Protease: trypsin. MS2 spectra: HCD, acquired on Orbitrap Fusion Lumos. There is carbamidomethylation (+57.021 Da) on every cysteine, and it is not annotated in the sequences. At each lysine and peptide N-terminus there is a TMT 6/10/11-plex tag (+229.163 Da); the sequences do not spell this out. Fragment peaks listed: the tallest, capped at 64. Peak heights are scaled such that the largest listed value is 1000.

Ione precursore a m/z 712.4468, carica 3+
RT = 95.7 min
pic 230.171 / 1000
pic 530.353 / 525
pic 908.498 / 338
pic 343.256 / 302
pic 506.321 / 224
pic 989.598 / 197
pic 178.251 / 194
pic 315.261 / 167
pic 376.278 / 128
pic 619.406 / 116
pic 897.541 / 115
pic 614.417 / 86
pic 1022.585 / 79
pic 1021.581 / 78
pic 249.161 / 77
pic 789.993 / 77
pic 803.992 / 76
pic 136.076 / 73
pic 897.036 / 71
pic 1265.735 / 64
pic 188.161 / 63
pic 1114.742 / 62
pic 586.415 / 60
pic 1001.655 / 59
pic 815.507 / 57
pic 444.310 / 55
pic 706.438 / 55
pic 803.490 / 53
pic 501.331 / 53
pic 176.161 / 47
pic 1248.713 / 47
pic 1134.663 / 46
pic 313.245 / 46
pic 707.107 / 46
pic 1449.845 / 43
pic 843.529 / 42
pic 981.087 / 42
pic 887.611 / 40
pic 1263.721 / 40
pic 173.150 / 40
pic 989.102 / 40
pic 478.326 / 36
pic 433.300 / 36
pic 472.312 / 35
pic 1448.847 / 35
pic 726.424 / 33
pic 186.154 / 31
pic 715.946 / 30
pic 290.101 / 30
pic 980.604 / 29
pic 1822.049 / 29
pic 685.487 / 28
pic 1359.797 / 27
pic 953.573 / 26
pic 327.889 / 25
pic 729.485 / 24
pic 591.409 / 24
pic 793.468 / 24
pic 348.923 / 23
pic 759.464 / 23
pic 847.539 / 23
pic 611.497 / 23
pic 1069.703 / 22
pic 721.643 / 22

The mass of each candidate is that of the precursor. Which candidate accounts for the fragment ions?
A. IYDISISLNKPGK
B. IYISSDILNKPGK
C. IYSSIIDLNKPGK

B. Count the b and y ions that match: 16 for A, 21 for B and 17 for C.

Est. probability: 99%
Explained peaks: 136.08 Imm-Y, 230.17 whole tag, 290.10 int. SSD, 315.26 a1, 343.26 b1, 376.28 y1, 433.30 y2, 444.31 y4²⁺, 472.31 int. NK, 478.33 a2, 501.33 y5²⁺, 506.32 b2, 530.35 y3, 591.41 a3, 614.42 y7²⁺, 619.41 b3, 706.44 b4, 793.47 b5, 803.49 b10²⁺, 803.99 b10²⁺+i, 815.51 y11²⁺, 887.61 y4, 897.04 y12²⁺, 897.54 y12²⁺+i, 908.50 b6, 1001.66 y5, 1021.58 b7, 1022.59 b7+i, 1114.74 y6, 1134.66 b8, 1248.71 b9